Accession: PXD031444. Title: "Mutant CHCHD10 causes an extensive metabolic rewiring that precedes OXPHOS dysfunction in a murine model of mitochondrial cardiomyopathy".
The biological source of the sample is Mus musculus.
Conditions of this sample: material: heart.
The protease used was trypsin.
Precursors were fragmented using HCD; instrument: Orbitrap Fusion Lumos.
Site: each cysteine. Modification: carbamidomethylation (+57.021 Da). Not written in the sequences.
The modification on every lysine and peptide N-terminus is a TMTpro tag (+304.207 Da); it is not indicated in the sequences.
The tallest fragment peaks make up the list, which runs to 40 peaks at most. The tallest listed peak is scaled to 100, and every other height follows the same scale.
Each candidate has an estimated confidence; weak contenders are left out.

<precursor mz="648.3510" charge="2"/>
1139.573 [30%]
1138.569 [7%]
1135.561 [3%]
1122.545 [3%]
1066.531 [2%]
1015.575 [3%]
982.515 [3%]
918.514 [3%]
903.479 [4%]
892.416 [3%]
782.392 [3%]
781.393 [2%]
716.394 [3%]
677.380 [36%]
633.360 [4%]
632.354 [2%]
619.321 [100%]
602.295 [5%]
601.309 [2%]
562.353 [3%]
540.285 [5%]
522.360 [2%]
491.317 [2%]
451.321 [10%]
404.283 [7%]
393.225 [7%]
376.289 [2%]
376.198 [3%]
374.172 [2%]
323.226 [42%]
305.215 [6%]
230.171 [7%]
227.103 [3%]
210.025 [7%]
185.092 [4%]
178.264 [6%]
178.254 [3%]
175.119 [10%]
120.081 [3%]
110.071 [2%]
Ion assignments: Imm-F = 120.081 | y1+ = 175.119 | internal-PE = 227.103 | tag ion = 305.215 | internal-PEF = 374.172 | y3-NH3+ = 376.198 | a1+ = 376.289 | y3+ = 393.225 | b1+ = 404.283 | b2+ = 491.317 | b3+ = 562.353 | y5-H2O+ = 601.309 | y5-NH3+ = 602.295 | y5+ = 619.321 | b4+ = 677.380 | y8+ = 892.416 | b6+ = 903.479
First choice: VSADPEFAR
Estimated probability: 99%
Mods: only the fixed ones | Molecular formula: C51[13C]7H91N13[15N]2O18 | Calculated mass: 1294.6842 Da | Intensity explained: 56% | Backbone bonds with an ion: 6 of 8 | Protein match: Carbonyl reductase [NADPH] 2 (Cbr2, P08074) | Species: Mus musculus | Neutral mass: 1294.687 Da | Residues the ladder does not order: P5-E6, F7-A8